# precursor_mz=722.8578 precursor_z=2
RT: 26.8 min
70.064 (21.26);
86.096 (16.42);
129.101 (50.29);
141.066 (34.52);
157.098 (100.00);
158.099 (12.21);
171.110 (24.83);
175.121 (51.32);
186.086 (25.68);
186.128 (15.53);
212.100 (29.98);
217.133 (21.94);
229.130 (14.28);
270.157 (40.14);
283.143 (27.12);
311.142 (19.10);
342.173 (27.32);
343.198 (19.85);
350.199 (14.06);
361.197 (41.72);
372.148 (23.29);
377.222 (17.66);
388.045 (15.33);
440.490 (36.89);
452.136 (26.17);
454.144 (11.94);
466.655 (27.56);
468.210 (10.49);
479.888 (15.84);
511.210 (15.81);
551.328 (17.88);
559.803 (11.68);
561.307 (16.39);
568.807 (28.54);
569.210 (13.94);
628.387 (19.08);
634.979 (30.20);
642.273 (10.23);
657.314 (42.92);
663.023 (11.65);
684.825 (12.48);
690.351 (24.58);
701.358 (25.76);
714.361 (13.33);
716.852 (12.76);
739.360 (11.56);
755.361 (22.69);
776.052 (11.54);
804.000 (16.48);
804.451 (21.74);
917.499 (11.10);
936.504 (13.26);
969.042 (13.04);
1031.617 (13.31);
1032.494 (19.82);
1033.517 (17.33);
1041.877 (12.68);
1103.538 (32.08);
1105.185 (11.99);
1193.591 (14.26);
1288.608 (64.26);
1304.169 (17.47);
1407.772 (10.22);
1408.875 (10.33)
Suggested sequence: [Carbamyl]-IANADNLESIWR (90%)
Molecular formula: C62H97N19O21
Theoretical neutral mass: 1443.7106 Da
Mass error: -6.6 ppm
Matched intensity: 37%
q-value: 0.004
Peak labels: b1+ at 157.098, y11+ at 1288.608, y1+ at 175.121, a1+ at 129.101, y2+ at 361.197, y9+ at 1103.538, b3+ at 342.173, y5+ at 690.351, int. ANAD at 372.148, b7+ at 755.361, y8+ at 1032.494, L/I immonium at 86.096, y4+ at 561.307, b5-NH3+ at 511.210, prec-NH3++ at 714.361, y7+ at 917.499, b6+ at 642.273

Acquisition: The protein sample was treated with trypsin for digestion. Ions fragmented via CID.